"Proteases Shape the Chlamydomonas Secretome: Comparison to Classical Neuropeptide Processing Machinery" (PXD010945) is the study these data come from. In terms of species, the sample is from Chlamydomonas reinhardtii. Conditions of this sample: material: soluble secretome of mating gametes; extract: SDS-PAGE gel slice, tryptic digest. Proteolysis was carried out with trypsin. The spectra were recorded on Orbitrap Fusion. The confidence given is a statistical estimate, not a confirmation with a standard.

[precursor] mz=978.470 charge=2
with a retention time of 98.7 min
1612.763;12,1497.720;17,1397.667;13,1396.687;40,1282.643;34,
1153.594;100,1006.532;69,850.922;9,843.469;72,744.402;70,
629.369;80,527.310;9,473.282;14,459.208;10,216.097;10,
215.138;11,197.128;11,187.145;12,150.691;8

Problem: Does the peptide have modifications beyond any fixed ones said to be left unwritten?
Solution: No.

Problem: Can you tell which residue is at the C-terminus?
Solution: Arginine (R).

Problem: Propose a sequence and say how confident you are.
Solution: LTEDTNEFYVDGVNIAR
How sure: high

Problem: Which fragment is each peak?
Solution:
| m/z | ion |
|---|---|
| 473.282 | y4 |
| 629.369 | y6 |
| 744.402 | y7 |
| 843.469 | y8 |
| 1006.532 | y9 |
| 1153.594 | y10 |
| 1282.643 | y11 |
| 1396.687 | y12 |
| 1497.720 | y13 |
| 1612.763 | y14 |
| 215.138 | b2 |
| 459.208 | b4 |
| 197.128 | b2-H2O |
| 187.145 | a2 |
| 216.097 | int TN |

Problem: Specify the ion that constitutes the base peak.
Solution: Peak at m/z 1153.594, assigned y10: the last 10 residues (FYVDGVNIAR), charge 1+.